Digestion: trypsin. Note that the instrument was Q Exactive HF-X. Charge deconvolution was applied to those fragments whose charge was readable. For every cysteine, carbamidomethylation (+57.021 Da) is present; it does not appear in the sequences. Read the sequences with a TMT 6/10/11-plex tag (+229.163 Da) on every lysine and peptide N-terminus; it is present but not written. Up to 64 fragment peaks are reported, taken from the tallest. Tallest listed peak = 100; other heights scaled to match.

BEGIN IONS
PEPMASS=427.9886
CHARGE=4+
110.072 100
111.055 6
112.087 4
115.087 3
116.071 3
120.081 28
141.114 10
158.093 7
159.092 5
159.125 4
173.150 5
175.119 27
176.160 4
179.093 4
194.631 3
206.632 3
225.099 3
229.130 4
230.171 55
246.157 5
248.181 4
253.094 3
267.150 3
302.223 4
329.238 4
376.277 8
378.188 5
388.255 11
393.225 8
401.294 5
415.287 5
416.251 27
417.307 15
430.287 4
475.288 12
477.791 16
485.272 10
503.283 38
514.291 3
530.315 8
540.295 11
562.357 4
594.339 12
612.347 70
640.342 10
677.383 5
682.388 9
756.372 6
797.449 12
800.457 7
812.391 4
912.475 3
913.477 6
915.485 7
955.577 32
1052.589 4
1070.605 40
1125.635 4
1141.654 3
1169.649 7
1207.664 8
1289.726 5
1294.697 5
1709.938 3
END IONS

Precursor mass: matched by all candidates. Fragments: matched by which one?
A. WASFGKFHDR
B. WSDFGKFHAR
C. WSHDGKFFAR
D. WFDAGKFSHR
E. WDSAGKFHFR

C
b and y ions with a match: 2 for A, 4 for B, 11 for C, 2 for D and 2 for E.

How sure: firm
Assigned peaks: {"110.072": "immonium H", "112.087": "immonium R-NH3", "120.081": "immonium F", "158.093": "y1-NH3+", "159.092": "immonium W", "175.119": "y1+", "225.099": "internal SH", "229.130": "y2-NH3+", "230.171": "tag ion", "246.157": "y2+", "253.094": "internal HD", "378.188": "b4++", "388.255": "a1+", "393.225": "y3+", "415.287": "internal GK", "416.251": "b1+", "475.288": "a2+", "477.791": "y6++", "485.272": "b2-H2O+", "503.283": "b2+", "530.315": "internal DGK", "540.295": "y4+", "562.357": "internal GKF", "612.347": "a3+", "640.342": "b3+", "677.383": "internal DGKF", "812.391": "b5+", "1141.654": "a6+", "1169.649": "b6+"}